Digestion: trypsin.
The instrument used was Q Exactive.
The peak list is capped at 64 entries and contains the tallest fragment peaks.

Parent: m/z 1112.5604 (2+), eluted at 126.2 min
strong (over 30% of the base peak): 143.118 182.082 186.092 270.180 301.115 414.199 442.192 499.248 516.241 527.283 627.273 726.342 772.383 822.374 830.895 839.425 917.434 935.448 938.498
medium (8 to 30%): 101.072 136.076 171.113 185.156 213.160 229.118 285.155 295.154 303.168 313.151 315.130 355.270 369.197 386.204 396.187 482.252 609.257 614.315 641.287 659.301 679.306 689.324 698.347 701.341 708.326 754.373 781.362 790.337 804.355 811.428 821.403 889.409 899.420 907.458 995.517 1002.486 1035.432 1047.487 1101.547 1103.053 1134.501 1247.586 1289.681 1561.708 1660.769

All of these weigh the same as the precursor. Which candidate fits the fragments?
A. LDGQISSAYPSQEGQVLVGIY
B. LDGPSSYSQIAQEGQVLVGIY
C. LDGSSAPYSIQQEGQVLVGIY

Choice A (LDGQISSAYPSQEGQVLVGIY). Tally of matched b and y ions: 12 for A, 5 for B and 5 for C.

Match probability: 99%
Ion assignments: 101.072: Imm-Q, 136.076: Imm-Y, 182.082: y1, 229.118: b2, 270.180: int LVG, 285.155: int GQV, 301.115: int DGQ, 313.151: int PSQ, 315.130: int QEG, 386.204: a4, 396.187: b4-H2O, 414.199: b4, 442.192: int PSQE, 527.283: b5, 614.315: b6, 627.273: int PSQEGQ, 701.341: b7, 754.373: b8-H2O, 772.383: b8, 907.458: a9, 917.434: b9-H2O, 935.448: b9, 1247.586: b12, 1289.681: y12, 1561.708: b15, 1660.769: b16